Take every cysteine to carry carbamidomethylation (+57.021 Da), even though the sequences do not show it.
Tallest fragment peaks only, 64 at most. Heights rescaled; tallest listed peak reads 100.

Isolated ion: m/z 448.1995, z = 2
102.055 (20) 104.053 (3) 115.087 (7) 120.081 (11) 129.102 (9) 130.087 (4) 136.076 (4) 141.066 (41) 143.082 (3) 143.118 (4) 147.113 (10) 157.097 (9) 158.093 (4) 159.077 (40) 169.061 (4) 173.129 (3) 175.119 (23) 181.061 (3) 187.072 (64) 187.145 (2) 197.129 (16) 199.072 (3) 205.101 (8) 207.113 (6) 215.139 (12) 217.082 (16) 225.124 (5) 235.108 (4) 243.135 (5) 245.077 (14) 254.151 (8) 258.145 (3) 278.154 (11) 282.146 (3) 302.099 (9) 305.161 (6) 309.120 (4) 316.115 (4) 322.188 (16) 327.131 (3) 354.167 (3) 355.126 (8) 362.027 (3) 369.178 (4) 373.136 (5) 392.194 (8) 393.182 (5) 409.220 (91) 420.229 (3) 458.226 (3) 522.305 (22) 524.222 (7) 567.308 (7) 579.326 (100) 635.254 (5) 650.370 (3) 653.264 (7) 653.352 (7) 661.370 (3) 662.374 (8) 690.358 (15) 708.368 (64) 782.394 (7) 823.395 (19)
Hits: {"ELEMDMK": "90%"}
Mods: none
Theoretical neutral mass: 894.3827 Da
Error: +2.0 ppm
Bond coverage: 5 of 6
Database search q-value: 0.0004
Neutral mass: 894.384 Da
Annotation: {"a1": 102.055, "a2": 215.139, "y2": 278.154, "y1": 147.113, "y1-H2O": 129.102, "y5": 653.264, "y4": 524.222, "y5-H2O": 635.254, "y3": 393.182, "b2": 243.135, "b2-H2O": 225.124, "y1-NH3": 130.087, "b3-H2O": 354.167, "M immonium": 104.053}
Another precursor seems to contribute: ADEGISFR (2+), giving y1 175.119, b2 187.072, b3 316.115, y2 322.188, b4 373.136, y3 409.220, y4 522.305, y5 579.326, y6 708.368, y7 823.395

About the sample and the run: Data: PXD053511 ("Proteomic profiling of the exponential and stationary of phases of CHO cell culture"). The sample was prepared from Cricetulus griseus. Experimental condition: strain: CHO-K1GS (non-antibody producing); material: cell pellet; medium: CD FortiCHO with 4 mM L-glutamine; treatment: cycloheximide before harvest; dose: 100 µg/ml for 5 min; time: 96 h (exponential phase). Proteins were proteolysed with trypsin. Precursors were fragmented using HCD; instrument: Orbitrap Eclipse.